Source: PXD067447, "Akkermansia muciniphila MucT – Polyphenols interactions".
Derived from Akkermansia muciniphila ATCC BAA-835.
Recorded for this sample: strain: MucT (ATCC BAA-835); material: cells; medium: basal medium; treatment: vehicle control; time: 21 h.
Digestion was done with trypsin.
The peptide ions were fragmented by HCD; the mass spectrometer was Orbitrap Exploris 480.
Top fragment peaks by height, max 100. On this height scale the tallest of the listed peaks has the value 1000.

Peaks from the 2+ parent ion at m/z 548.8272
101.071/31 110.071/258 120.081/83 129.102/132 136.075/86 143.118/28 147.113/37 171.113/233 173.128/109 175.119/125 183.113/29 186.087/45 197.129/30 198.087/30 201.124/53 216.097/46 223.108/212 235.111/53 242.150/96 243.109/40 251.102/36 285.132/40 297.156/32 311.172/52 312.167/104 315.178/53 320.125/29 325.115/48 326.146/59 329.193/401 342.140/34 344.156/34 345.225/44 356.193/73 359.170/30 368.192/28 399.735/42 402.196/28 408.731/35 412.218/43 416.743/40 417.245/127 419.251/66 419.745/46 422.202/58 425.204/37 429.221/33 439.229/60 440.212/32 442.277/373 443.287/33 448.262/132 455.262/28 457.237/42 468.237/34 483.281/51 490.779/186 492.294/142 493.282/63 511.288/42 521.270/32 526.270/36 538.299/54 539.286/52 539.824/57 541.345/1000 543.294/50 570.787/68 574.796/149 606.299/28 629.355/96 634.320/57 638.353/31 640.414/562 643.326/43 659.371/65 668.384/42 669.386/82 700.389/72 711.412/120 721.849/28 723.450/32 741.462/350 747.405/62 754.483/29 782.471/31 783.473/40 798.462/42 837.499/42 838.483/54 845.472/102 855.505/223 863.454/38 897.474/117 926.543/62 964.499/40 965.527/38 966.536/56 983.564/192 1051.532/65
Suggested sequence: LGANTVVLPGR 99%
Mass error: -0.2 ppm
Explained intensity: 55%
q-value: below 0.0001
Protein match: Transferase hexapeptide repeat containing protein (Amuc_0814, B2UQB2)
Position in protein: 242-252
Organism: Akkermansia muciniphila
Precursor neutral mass: 1095.640 Da
Stretches of unproven order: P9-G10
Fragment ions: 143.12 [a(2)+], 171.11 [b(2)+], 173.13 [internal TV-CO], 175.12 [y(1)+], 183.11 [internal TV-H2O], 186.09 [internal AN], 198.09 [internal NT-H2O], 201.12 [internal TV], 216.10 [internal NT], 242.15 [b(3)+], 243.11 [internal GAN], 312.17 [y(3)-NH3+], 329.19 [y(3)+], 344.16 [internal GANT], 356.19 [b(4)+], 419.25 [y(8)-H2O++], 419.75 [y(8)-NH3++], 439.23 [b(5)-H2O+], 440.21 [b(5)-NH3+], 442.28 [y(4)+], 455.26 [y(9)-NH3++], 457.24 [b(5)+], 483.28 [y(10)-H2O++], 538.30 [b(6)-H2O+], 539.29 [b(6)-NH3+], 539.82 [precursor-H2O++], 541.35 [y(5)+], 638.35 [b(7)-NH3+], 640.41 [y(6)+], 723.45 [y(7)-H2O+], 741.46 [y(7)+], 837.50 [y(8)-H2O+], 838.48 [y(8)-NH3+], 855.51 [y(8)+], 926.54 [y(9)+], 966.54 [y(10)-NH3+], 983.56 [y(10)+]
Apparently also in the isolation window: NPFHPSTYAHFVAR [z=3] - 345.23 [y(3)+], 359.17 [b(3)+], 492.29 [y(4)+], 629.36 [y(5)+], 700.39 [y(6)+], 863.45 [y(7)+], 964.50 [y(8)+], 1051.53 [y(9)+]